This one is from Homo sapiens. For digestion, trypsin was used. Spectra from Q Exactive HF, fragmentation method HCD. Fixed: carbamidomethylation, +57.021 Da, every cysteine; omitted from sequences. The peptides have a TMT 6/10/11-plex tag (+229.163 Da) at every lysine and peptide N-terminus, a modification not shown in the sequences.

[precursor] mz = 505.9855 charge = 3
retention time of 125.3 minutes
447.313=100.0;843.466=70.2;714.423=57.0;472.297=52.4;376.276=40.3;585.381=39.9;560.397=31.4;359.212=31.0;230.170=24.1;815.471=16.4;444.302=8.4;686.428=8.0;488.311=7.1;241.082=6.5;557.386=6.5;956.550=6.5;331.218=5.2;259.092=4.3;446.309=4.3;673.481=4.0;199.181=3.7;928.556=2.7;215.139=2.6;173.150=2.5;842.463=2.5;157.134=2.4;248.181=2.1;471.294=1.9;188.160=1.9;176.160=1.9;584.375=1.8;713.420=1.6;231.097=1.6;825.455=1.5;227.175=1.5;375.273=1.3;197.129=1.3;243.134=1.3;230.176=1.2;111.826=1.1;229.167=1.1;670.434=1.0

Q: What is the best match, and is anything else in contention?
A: {"ELIEELIAK": "99%"}

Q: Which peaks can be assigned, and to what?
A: {"447.313": "y2", "843.466": "b5", "714.423": "b4", "472.297": "b2", "376.276": "y1", "585.381": "b3", "560.397": "y3", "359.212": "b1", "230.170": "intact tag", "815.471": "a5", "444.302": "a2", "686.428": "a4", "241.082": "EE-H2O internal", "557.386": "a3", "956.550": "b6", "331.218": "a1", "259.092": "EE internal", "673.481": "y4", "199.181": "LI-CO internal", "928.556": "a6", "215.139": "IE-CO internal", "231.097": "EE-CO internal", "825.455": "b5-H2O", "227.175": "LI internal", "243.134": "IE internal"}

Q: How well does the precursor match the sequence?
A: The mass error is +1.4 ppm, as the calculated m/z is 505.9848.

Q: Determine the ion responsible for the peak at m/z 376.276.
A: m/z 376.276 = y1; the last residue (K), charge 1+.